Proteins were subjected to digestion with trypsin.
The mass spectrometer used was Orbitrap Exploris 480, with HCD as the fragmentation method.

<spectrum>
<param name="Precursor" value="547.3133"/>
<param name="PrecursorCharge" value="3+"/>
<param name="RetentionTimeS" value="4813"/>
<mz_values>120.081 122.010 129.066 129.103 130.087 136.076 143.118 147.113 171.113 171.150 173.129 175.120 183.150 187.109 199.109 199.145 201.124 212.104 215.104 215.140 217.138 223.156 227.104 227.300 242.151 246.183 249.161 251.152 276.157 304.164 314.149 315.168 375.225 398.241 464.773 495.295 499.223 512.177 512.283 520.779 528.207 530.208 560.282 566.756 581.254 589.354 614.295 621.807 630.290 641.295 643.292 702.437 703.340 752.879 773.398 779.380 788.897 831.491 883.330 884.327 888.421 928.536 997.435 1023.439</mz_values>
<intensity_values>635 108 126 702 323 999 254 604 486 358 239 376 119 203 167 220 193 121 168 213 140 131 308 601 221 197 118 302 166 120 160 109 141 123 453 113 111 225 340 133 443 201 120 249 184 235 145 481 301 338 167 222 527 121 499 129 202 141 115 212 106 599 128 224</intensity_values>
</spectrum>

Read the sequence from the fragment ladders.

A precursor at m/z 547.3133 with charge 3+ means a neutral mass of 1638.918 Da.

y series, reading in from the C-terminus, initial value water plus a proton (19.018):
y1 147.113: +128.095 = K
y2 276.157: +129.044 = E
y3 375.225: +99.068 = V
y5 589.354: +214.129 = a gap consistent with L/I + T
y6 702.437: +113.083 = L/I
y7 831.491: +129.054 = E
y8 928.536: +97.045 = P
Step from the final y ion to the whole peptide (MH+): 711.39 = a gap, left open

b series from the N-terminal end, starting value H+ (1.007):
b2 199.145: +198.138 = a gap consistent with V + V
b4 398.241: +199.096 = a gap consistent with A + Q
b5 512.283: +114.042 = N

Across the two ladders, b 512.283 to the complement of y 928.536: 200.11 = a gap consistent with L/I + S, or T + V

Together the steps give {198.138}{199.096}N{200.11}PEL{214.129}VEK, with each open stretch written as its mass. Mass does not tell L from I, so L stands for either.

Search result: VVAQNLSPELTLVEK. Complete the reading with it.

198.138 Da is VV, whose residues add up to 198.137.
199.096 Da is AQ, whose residues add up to 199.096.
200.11 Da is LS, whose residues add up to 200.116.
214.129 Da is TL, whose residues add up to 214.132.
Total: 1638.919 Da calculated, 1638.918 Da from the precursor.

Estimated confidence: 99%
Interpreted peaks:
y1-H2O: 129.103
y1-NH3: 130.087
y1: 147.113
a2: 171.150
b2: 199.145
y2: 276.157
internal AQN: 314.149
internal NLS: 315.168
y3: 375.225
b4: 398.241
y8++: 464.773
b5: 512.283
y5: 589.354
y6: 702.437
y7: 831.491
y8: 928.536